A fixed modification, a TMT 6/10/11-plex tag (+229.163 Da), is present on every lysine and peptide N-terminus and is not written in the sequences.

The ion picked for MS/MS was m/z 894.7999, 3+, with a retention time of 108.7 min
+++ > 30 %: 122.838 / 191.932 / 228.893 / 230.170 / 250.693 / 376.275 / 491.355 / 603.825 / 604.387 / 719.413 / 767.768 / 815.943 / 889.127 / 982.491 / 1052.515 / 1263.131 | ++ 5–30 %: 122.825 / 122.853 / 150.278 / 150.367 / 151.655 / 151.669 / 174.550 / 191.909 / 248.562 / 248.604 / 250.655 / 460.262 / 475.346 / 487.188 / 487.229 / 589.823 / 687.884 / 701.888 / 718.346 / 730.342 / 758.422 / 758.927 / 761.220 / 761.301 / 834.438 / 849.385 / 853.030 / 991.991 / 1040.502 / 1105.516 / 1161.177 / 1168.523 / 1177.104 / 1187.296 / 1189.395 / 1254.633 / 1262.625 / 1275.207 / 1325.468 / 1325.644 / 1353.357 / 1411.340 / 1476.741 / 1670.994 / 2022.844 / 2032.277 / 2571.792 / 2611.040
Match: TEEEMKPVLDMSDDEVK - 0.99
Modified residues: only the fixed ones
Formula: C106[13C]12H195N22[15N]3O40S2
Matched intensity: 37%
Annotated peaks:
- 376.275: y1 +K
- 475.346: y2 +V
- 604.387: y3 +E
- 719.413: y4 +D
- 834.438: y5 +D
- 1052.515: y7 +MS
- 1476.741: y11
- 460.262: b2 +TE
- 718.346: b4 +EE
- 849.385: b5 +M
- 603.825: b6^2+ +K
- 701.888: b8^2+ +PV
- 758.422: b9^2+ +L
- 815.943: b10^2+ +D
- 982.491: b13^2+ +MSD
- 1262.625: y9-H2O
- 889.127: p-NH3^3+
- 230.170: tag ion
- 758.927: b9^2+ isotope

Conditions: organism=Lacticaseibacillus rhamnosus. Sample details: strain: BS-Pro-8 (KCTC 15876BP); material: bacterial vesicles (extracellular vesicles and cell-derived vesicles, pooled); method: TMT 6-plex, nano-LC C18, Orbitrap Exploris 480; tmt channels: extracellular vesicles and cell-derived vesicles. Peptides were generated by digestion with trypsin. Precursor fragmentation: HCD.